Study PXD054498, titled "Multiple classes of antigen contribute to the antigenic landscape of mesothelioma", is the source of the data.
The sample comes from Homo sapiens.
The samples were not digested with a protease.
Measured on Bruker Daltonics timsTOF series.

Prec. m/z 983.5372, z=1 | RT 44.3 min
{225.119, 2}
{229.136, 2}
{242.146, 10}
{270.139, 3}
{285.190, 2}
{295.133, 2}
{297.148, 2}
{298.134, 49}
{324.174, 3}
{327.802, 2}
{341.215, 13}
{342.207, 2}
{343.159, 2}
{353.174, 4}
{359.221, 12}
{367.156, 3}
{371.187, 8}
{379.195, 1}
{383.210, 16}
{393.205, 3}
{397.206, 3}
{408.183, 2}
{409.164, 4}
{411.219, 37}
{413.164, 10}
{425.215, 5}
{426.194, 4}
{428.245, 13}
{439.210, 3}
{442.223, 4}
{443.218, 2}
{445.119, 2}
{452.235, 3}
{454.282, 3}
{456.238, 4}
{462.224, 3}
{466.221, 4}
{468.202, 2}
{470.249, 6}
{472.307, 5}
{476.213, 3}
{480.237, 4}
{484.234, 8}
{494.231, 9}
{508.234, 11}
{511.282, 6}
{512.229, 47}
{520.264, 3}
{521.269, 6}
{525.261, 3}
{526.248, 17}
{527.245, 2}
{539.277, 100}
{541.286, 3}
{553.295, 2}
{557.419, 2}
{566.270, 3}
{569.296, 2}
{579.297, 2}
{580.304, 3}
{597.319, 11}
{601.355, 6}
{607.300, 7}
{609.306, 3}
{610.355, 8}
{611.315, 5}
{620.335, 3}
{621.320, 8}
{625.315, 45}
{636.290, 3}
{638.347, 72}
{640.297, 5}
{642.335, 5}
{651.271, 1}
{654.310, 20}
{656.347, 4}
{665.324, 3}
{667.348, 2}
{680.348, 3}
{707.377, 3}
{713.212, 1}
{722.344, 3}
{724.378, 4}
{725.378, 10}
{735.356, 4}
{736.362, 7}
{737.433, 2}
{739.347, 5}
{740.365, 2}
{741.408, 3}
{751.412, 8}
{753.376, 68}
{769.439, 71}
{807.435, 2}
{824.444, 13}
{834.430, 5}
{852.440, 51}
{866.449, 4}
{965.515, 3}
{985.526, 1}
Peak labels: internal PAE = 298.134 | y3-18 = 341.215 | internal EIQ-18 = 353.174 | y3 = 359.221 | internal EIQ = 371.187 | internal VPAE = 397.206 | internal PAEI = 411.219 | internal AEIQ = 442.223 | y4 = 472.307 | a5 = 484.234 | b5-18 = 494.231 | b5 = 512.229 | internal PAEIQ = 539.277 | a6 = 597.319 | y5 = 601.355 | b6-18 = 607.300 | b6 = 625.315 | internal PAEIQV = 638.347 | a7 = 725.378 | b7-18 = 735.356 | b7-17 = 736.362 | y7-18 = 751.412 | b7 = 753.376 | y7 = 769.439 | a8 = 824.444 | b8-18 = 834.430 | b8 = 852.440 | p-18 = 965.515
Candidates:
1) DVPAEIQVL | confident
Modified residues: none | Theoretical neutral mass: 982.5335 Da | Mass error: -3.6 ppm | Intensity explained: 69% | Cleavages seen: 6 of 8 | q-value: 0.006 | Protein match: Eukaryotic translation initiation factor 2-alpha kinase 1 (EIF2AK1, Q9BQI3) | Species: Homo sapiens | Precursor neutral mass: 982.530 Da